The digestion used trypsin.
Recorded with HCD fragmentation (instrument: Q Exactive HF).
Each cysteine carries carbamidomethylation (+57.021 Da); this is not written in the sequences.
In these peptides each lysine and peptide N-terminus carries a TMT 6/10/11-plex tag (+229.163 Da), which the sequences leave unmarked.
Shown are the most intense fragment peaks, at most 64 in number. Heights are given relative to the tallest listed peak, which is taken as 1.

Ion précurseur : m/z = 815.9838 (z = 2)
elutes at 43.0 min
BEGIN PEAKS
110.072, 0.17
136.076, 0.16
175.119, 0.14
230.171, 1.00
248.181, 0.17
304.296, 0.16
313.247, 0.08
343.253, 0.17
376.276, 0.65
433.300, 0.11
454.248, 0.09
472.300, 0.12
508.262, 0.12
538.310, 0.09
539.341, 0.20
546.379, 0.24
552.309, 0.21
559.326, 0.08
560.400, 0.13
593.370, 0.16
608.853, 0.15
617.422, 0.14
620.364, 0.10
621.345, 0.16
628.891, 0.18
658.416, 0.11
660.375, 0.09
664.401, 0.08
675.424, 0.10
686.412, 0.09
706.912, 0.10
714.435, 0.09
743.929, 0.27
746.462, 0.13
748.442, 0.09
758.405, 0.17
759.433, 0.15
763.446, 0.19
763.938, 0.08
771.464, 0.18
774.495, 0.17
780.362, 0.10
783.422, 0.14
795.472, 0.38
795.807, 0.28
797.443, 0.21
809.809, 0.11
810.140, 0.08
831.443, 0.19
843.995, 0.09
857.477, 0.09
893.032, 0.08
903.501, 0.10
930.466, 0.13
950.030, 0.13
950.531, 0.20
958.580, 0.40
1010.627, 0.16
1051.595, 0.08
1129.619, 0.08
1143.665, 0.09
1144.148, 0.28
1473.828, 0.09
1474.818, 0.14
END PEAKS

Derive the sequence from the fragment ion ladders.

The neutral mass of the precursor (m/z 815.9838, 2+) is 1629.953 Da.

y series (read from the C-terminus; start 19.018, water plus a proton):
y1 376.276: +357.258 = K(+229.16)
y3 560.400: +184.124 = possibly A + L/I (order not shown)
y4 675.424: +115.024 = D
y5 774.495: +99.071 = V
y7 1010.627: +236.132 = possibly H + V (order not shown)
Remainder from the last y ion to MH+: 620.33 = an unresolved gap

b ions, from the N-terminus, starting at a proton (1.007):
b2 508.262: +507.255 = possibly D + Y, or F + M, or M + M(+15.99), after taking off the terminal +229.16 (order not shown)
b3 621.345: +113.083 = L/I
b4 758.405: +137.060 = H
b5 857.477: +99.072 = V

Combined: [gap 507.255]LHVVD[gap 184.124]K. These steps give only the mass of each gap. I and L are not distinguished.

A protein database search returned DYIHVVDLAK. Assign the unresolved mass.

507.255 = (tmt)-DY (calculated 507.253)
184.124 = LA (calculated 184.121)
Calculated mass 1629.950 Da; observed 1629.953 Da.

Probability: 0.99
Fragment ions: imm H at 110.072, imm Y at 136.076, tag ion at 230.171, y1+ at 376.276, b2+ at 508.262, y3+ at 560.400, b3+ at 621.345, y4+ at 675.424, b4+ at 758.405, y5+ at 774.495, b5+ at 857.477, y7+ at 1010.627
Further peaks fit a co-eluting peptide: LESTVGSPEKPLSDLGK/3 at m/z 815.48, with y2+ at 433.300, b2+ at 472.300, y3+ at 546.379, b4+ at 660.375, y5+ at 748.442, b7+ at 903.501, y7+ at 958.580